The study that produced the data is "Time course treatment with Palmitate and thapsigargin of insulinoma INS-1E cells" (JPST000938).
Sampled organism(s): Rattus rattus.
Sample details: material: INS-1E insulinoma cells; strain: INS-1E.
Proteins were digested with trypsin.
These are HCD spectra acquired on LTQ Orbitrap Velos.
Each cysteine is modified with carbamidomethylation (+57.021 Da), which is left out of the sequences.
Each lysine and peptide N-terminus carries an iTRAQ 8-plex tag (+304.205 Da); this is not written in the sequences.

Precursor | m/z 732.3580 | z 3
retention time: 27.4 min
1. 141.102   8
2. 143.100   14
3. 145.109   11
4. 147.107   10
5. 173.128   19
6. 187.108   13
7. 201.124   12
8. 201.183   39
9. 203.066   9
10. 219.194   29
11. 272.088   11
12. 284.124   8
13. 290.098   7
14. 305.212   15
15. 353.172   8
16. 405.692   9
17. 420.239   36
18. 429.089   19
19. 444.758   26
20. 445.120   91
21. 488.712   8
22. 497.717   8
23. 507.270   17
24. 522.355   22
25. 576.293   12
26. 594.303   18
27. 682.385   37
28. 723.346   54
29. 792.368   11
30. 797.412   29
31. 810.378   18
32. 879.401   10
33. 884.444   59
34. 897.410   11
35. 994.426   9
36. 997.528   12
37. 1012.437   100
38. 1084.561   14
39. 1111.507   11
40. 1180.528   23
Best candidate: DSSESSDVSLSDCKA (0.99)
Modified residues: only the fixed ones; Elemental formula: C74[13C]14H147N23[15N]2O37S; Precursor mass error: +0.0 ppm; Intensity explained: 67%; Residues the ladder does not order: K14-A15
Peaks accounted for: 173.128 -> int SL-CO | 187.108 -> int VS | 201.124 -> int SL | 203.066 -> int SD | 272.088 -> int SSD-H2O | 290.098 -> int SSD | 305.212 -> tag ion | 420.239 -> b1 | 507.270 -> b2 | 522.355 -> y2 | 576.293 -> b3-H2O | 594.303 -> b3 | 682.385 -> y3 | 723.346 -> b4 | 792.368 -> b5-H2O | 797.412 -> y4 | 810.378 -> b5 | 879.401 -> b6-H2O | 884.444 -> y5 | 897.410 -> b6 | 994.426 -> b7-H2O | 997.528 -> y6 | 1012.437 -> b7 | 1084.561 -> y7 | 1111.507 -> b8 | 1180.528 -> b9-H2O